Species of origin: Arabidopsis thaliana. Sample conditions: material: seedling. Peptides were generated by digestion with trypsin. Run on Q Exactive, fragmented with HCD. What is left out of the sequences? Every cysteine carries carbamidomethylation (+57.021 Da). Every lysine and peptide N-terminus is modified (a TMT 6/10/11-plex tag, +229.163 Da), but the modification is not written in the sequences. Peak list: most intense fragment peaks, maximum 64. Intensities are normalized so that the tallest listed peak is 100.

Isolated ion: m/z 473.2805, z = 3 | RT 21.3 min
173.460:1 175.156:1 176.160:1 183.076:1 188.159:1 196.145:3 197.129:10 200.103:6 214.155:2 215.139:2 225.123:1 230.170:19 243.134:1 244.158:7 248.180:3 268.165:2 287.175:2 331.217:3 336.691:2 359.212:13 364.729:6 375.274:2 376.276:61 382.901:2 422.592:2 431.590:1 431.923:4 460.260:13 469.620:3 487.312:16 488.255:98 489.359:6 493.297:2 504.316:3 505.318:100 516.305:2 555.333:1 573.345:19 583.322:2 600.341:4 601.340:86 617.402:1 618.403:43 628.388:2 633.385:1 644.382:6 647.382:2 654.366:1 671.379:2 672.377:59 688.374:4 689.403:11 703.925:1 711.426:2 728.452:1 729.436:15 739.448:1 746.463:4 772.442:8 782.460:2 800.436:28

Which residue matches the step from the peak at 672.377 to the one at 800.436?
Here the gap is 128.059, a match for glutamine (Q) with its residue mass of 128.059.

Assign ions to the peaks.
200.103 → internal-AQ
215.139 → internal-EI-28
225.123 → internal-EI-18
230.170 → whole tag
243.134 → internal-EI
244.158 → y2-18^2+
331.217 → a1
359.212 → b1
364.729 → y4-18^2+
376.276 → y1
460.260 → a2
487.312 → y2-18
488.255 → b2
505.318 → y2
573.345 → a3
601.340 → b3
618.403 → y3
644.382 → a4
654.366 → b4-18
672.377 → b4
728.452 → y4-18
729.436 → y4-17
746.463 → y4
772.442 → a5
800.436 → b5

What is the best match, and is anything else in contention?
1) EEIAQIEK (confidence 99%)